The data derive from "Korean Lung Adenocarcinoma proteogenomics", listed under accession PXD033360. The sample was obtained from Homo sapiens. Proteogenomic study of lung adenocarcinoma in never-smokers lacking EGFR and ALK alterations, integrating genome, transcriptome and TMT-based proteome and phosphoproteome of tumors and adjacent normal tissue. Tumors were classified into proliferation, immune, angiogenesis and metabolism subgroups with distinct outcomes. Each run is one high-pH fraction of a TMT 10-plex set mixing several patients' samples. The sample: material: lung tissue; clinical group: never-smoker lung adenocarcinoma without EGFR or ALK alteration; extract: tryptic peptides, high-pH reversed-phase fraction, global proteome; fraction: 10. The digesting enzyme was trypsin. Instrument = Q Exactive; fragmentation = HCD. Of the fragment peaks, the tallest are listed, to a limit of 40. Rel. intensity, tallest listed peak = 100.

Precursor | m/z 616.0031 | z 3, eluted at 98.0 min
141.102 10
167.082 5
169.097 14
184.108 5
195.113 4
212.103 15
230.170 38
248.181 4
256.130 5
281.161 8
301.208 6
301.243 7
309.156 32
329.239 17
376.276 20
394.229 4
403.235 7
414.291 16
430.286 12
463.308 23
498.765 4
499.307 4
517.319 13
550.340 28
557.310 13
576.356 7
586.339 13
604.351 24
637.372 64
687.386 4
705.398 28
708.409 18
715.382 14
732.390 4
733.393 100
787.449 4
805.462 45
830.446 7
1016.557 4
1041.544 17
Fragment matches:
mz,ion
733.393,b_5
637.372,y_4
805.462,y_6
230.170,cleaved tag
309.156,internal PPN
550.340,y_3
705.398,a_5
604.351,b_4
463.308,y_2
376.276,y_1
708.409,y_5
329.239,b_1
1041.544,b_8
212.103,internal PN
715.382,b_5-H2O
169.097,internal PA
517.319,b_3
557.310,y_9^2
586.339,b_4-H2O
430.286,b_2
141.102,internal PA-CO
830.446,b_6
403.235,y_6^2
301.243,a_1
576.356,a_4
256.130,internal PAS
184.108,internal PN-CO
787.449,y_6-H2O
1016.557,y_8
499.307,b_3-H2O
394.229,y_6-H2O^2
195.113,internal PP
Sequences that fit:
- [+229.1629]-VTSSEPPNPASSSK[+229.1629], probability 0.99
PTMs: a TMT 6/10/11-plex tag on the N-terminus and a TMT 6/10/11-plex tag on K14; Share of listed intensity explained: 92%; Cleavages seen: 12 of 13; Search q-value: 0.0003; Residues whose order the peaks leave open: P7-N8